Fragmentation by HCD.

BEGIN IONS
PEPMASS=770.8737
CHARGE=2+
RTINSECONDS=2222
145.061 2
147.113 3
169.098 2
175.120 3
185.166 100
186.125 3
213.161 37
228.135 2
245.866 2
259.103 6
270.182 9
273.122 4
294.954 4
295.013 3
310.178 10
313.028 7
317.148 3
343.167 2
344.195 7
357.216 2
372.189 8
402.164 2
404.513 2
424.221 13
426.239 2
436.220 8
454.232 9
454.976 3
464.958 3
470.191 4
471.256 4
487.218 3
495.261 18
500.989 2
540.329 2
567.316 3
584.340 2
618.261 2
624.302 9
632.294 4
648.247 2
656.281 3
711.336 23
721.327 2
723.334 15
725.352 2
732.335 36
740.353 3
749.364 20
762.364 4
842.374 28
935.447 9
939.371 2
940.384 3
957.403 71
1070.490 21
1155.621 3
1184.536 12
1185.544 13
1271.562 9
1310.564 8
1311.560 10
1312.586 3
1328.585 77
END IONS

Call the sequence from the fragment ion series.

The 2+ precursor ion, m/z 770.8737, has neutral mass 1539.733 Da.

The y series is read from the C-terminus and starts from water plus a proton (19.018):
y1 147.113: +128.095 = K
y2 310.178: +163.065 = Y
y3 424.221: +114.043 = N
y4 495.261: +71.040 = A
y5 624.302: +129.041 = E
y6 711.336: +87.034 = S
y7 842.374: +131.038 = M
y8 957.403: +115.029 = D
y9 1070.490: +113.087 = L/I
y10 1184.536: +114.046 = N
y11 1271.562: +87.026 = S
y12 1328.585: +57.023 = G
The last y ion falls 212.16 short of MH+, which corresponds to possibly L/I + V (order not shown)

Starting from a proton (1.007), the b series reads from the N-terminus:
b2 213.161: +212.154 = possibly L/I + V (order not shown)
b3 270.182: +57.021 = G
b4 357.216: +87.034 = S
b5 471.256: +114.040 = N
b6 584.340: +113.084 = L/I

These singly charged ions give only part of the sequence: <212.154>GSNLDMSEANYK. Read L as L or I.

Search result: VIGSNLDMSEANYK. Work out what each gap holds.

The gap of 212.154 is VI, calculated 212.152.
Total: 1539.724 Da calculated, 1539.733 Da from the precursor.

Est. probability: 99%
Peaks accounted for: y1 +K at 147.11, y2 +Y at 310.18, y3 +N at 424.22, y4 +A at 495.26, y5 +E at 624.30, y6 +S at 711.34, y7 +M at 842.37, y8 +D at 957.40, y9 +L at 1070.49, y10 +N at 1184.54, y11 +S at 1271.56, y12 +G at 1328.59, b2 +VI at 213.16, b3 +G at 270.18, b4 +S at 357.22, b5 +N at 471.26, b6 +L at 584.34, y8-NH3 at 940.38, y12-H2O at 1310.56, y12-NH3 at 1311.56, y12-NH3++ at 656.28, b5-NH3 at 454.23, b6-NH3 at 567.32, a2 at 185.17, p-NH3++ at 762.36, int. GS at 145.06, int. NL at 228.14, int. GSN at 259.10, int. IGSN at 372.19, int. SEAN at 402.16, y10 13C at 1185.54